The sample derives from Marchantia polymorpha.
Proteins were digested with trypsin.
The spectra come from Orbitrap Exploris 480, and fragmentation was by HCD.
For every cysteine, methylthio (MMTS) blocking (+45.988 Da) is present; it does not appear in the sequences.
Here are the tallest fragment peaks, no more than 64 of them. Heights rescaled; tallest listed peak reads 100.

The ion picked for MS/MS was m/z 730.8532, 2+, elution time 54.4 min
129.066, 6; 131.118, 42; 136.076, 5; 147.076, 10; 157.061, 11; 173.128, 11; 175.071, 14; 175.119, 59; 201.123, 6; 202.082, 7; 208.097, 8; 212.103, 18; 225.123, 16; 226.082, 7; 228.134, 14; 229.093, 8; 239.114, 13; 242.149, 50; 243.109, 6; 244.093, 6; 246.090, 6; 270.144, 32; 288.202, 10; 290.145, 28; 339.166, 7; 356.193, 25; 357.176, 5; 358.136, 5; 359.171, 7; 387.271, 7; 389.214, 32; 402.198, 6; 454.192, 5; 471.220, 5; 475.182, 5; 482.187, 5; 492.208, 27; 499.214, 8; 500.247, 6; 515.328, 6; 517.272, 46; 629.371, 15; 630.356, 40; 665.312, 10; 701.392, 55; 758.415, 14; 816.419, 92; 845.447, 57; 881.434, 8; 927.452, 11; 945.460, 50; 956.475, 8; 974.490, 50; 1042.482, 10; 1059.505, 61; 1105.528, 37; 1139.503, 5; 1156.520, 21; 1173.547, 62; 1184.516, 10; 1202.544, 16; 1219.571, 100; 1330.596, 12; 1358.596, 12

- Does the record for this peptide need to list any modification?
  Nope.

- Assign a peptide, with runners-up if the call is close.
  SSLNNEDALQVDR (99%)

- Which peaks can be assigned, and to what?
  175.119 = y1 | 290.145 = y2 | 389.214 = y3 | 517.272 = y4 | 630.356 = y5 | 701.392 = y6 | 816.419 = y7 | 945.460 = y8 | 1059.505 = y9 | 1173.547 = y10 | 175.071 = b2 | 402.198 = b4 | 500.247 = y4-NH3 | 927.452 = y8-H2O | 1042.482 = y9-NH3 | 1156.520 = y10-NH3 | 157.061 = b2-H2O | 270.144 = b3-H2O | 499.214 = b5-NH3 | 147.076 = a2 | 173.128 = internal SL-CO | 201.123 = internal SL | 226.082 = internal NE-H2O | 228.134 = internal LN | 229.093 = internal NN | 244.093 = internal NE | 358.136 = internal NNE | 471.220 = internal LNNE
Apparently also in the isolation window: LQNMESENQVLR (2+, m/z 730.86): 242.149 = b2 | 288.202 = y2 | 356.193 = b3 | 387.271 = y3 | 515.328 = y4 | 629.371 = y5 | 758.415 = y6 | 845.447 = y7 | 974.490 = y8 | 1105.528 = y9 | 1219.571 = y10